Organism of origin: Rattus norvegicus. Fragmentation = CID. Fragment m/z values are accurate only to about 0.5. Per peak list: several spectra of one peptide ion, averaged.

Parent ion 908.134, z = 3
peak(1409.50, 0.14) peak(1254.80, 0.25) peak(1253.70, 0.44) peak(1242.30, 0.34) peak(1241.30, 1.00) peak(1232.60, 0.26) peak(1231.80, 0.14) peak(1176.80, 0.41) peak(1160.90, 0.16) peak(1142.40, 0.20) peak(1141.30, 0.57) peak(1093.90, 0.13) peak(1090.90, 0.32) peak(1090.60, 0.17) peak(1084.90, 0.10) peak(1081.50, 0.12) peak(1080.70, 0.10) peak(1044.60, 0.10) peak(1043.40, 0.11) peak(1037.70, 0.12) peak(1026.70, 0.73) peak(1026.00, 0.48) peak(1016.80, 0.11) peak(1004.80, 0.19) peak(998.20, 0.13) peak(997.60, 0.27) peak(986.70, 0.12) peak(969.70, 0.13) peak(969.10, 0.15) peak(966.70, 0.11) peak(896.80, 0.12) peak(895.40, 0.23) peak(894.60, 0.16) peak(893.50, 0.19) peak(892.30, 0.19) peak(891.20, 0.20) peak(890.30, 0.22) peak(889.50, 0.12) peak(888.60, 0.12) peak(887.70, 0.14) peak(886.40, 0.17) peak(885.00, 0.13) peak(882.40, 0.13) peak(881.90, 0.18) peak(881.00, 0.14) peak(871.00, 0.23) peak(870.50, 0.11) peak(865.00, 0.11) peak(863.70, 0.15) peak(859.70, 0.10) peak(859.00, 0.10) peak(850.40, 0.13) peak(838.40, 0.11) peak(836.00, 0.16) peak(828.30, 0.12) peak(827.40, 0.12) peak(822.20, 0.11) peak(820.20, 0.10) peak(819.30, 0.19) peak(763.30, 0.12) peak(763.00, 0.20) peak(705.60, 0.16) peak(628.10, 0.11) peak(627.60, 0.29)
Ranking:
* LQEATEGGIWIDGVPITDMGLHTLR (prob. 0.99)
Mods: none
Chemical formula: C120H192N32O38S
Share of listed intensity explained: 35%
Protein: ATP-binding cassette sub-family C member 6 (Abcc6, O88269)
Protein's organism: Rattus norvegicus
Residues whose order the peaks leave open: L1-Q2, I9-I11, G13-V14, P15-I16, T17-D18, M19-R25
Annotated peaks: 705.60 y13^2, 763.00 y14^2, 827.40 y7, 969.10 y17^2, 997.60 y18^2, 1026.00 y19^2, 1043.40 y9, 1090.90 y20^2, 1141.30 y21^2, 1176.80 y22^2, 1241.30 y23^2, 1253.70 y11, 1254.80 y11 13C